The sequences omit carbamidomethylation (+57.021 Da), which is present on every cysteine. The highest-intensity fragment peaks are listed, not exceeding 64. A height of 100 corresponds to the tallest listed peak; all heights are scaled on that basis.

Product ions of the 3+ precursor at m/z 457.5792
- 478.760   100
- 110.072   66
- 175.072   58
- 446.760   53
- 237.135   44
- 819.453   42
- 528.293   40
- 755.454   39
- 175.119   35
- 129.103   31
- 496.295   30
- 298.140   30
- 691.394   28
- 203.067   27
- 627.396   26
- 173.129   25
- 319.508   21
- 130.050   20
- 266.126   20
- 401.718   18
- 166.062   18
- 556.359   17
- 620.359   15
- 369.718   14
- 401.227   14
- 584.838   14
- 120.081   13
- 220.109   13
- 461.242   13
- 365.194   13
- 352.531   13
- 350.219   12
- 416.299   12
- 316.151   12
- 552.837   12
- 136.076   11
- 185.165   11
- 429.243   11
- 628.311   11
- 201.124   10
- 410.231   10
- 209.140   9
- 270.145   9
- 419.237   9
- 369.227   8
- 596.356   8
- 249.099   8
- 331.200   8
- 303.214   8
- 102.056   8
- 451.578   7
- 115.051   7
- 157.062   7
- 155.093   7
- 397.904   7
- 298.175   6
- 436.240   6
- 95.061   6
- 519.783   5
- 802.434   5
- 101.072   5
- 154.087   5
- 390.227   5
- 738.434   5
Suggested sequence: DSIVHQAGM(+15.99)LKR [high]
Mods: oxidation on M9; Mass error: +1.6 ppm; Matched intensity: 74%; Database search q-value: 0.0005; Observed mass: 1369.716 Da; Residues whose order the peaks leave open: G8-M9
Labelled peaks:
101.072	immonium Q
110.072	immonium H
173.129	internal SI-CO
175.072	a2
175.119	y1
201.124	internal SI
203.067	b2
209.140	internal VH-CO
237.135	internal VH
266.126	internal HQ
298.140	b3-H2O
303.214	y2
316.151	b3
350.219	internal IVH
352.531	y9^3+
365.194	internal VHQ
390.227	y10^3+
401.718	y7-NH3^2+
410.231	y7^2+
416.299	y3
419.237	y11^3+
446.760	y8-CH4SO^2+
451.578	prec-H2O^3+
478.760	y8^2+
496.295	y9-CH4SO^2+
519.783	y9-NH3^2+
528.293	y9^2+
552.837	y10-CH4SO^2+
556.359	y5-CH4SO
584.838	y10^2+
620.359	y5
627.396	y6-CH4SO
691.394	y6
755.454	y7-CH4SO
802.434	y7-NH3
819.453	y7

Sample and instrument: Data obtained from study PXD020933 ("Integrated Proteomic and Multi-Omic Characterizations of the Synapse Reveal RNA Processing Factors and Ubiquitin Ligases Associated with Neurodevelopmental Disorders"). The study covers Homo sapiens and Mus musculus. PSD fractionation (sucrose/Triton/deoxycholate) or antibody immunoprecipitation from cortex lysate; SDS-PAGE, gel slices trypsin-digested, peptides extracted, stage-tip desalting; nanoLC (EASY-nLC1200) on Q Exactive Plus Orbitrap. Sample conditions: material: cortex; genotype: wild type; treatment: immunoprecipitation with anti-CUL3; time: adult; extract: immunoprecipitate. Digestion was done with trypsin. Ion dissociation was performed by HCD.